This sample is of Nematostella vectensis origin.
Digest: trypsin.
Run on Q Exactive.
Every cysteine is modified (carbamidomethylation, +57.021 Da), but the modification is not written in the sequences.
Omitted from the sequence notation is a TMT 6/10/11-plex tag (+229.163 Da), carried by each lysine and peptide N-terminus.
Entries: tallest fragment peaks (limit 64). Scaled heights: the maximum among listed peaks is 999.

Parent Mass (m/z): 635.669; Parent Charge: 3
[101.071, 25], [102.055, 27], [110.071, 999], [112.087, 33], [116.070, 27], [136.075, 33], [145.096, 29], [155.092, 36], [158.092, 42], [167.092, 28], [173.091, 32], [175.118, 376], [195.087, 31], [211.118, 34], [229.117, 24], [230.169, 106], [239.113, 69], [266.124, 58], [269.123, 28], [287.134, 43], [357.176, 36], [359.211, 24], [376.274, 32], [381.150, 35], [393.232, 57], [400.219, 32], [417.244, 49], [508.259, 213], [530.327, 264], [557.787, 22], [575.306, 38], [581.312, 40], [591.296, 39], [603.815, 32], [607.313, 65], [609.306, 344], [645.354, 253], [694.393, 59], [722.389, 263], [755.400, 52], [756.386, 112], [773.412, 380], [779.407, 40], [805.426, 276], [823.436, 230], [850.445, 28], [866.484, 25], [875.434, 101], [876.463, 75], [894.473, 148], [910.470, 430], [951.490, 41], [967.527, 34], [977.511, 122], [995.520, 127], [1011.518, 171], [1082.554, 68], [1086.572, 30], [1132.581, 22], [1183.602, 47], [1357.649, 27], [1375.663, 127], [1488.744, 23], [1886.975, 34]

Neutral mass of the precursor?
The value is 1903.985 Da, the product of (m/z − 1.00728) and 3.

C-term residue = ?
That is arginine (R).

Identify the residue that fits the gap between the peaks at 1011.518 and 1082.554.
Measured gap 71.036 versus residue mass 71.037: a match to alanine (A).

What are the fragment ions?
y1 +R 175.118
y3 +LE 417.244
y4 +L 530.327
y5 +D 645.354
y6 +Q 773.412
y7 +H 910.470
y8 +T 1011.518
y9 +A 1082.554
y10 +T 1183.602
b1 +Y 393.232
b2 +D 508.259
b3 +T 609.306
b4 +L 722.389
b5 +T 823.436
b6 +A 894.473
b7 +T 995.520
b8 +H 1132.581
b10 +QD 1375.663
b11 +L 1488.744
y1-NH3 158.092
y2-NH3 287.134
y3-NH3 400.219
y6-H2O 755.400
y6-NH3 756.386
b3-H2O 591.296
b5-H2O 805.426
b6-H2O 876.463
b7-H2O 977.511
b8-H2O++ 557.787
b10-H2O 1357.649
a3 581.312
a4 694.393
a6 866.484
a7 967.527
int(TA-CO) 145.096
int(TA) 173.091
int(TH-CO) 211.118
int(DL) 229.117
int(TH) 239.113
int(HQ) 266.124
int(QDL) 357.176
int(HQD) 381.150
Q immonium 101.071
E immonium 102.055
H immonium 110.071
R-NH3 immonium 112.087
Y immonium 136.075
tag ion 230.169

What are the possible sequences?
1. YDTLTATHQDLLER, 0.99

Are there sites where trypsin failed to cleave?
Zero missed sites.

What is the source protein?
Coiled-coil domain-containing protein 42 homolog (v1g187067, A7S8T5), residues 167 to 180.